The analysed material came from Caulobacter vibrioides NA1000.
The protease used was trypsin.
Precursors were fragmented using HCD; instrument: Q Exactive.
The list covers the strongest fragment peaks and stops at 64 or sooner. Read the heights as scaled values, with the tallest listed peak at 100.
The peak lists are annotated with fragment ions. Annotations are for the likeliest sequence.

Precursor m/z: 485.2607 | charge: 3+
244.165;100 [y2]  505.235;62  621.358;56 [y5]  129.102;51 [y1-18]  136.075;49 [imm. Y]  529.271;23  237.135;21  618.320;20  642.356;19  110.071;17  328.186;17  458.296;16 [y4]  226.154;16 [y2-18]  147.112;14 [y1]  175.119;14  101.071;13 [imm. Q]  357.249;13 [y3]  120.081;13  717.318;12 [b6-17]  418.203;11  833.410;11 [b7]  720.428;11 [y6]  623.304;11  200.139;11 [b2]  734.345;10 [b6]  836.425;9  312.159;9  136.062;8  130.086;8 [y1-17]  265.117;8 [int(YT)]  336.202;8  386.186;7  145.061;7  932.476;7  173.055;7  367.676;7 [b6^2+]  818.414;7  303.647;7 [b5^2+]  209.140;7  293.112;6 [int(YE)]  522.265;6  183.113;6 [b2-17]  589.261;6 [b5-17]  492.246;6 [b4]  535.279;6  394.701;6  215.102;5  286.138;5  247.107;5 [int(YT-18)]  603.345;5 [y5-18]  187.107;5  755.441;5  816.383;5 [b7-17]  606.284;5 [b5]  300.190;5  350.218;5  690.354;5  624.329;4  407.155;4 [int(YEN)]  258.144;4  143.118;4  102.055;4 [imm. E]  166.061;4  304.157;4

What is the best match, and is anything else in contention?
AKYENQVYTLPK (confidence 99%)
Further peaks fit a co-eluting peptide: DGLVHVSQISNER, 3+, precursor 485.25. Ions: b2 173.055, y1 175.119, b3 286.138, y3 418.203, y4 505.235, b5 522.265, y5 618.320, b8 836.425, y8 932.476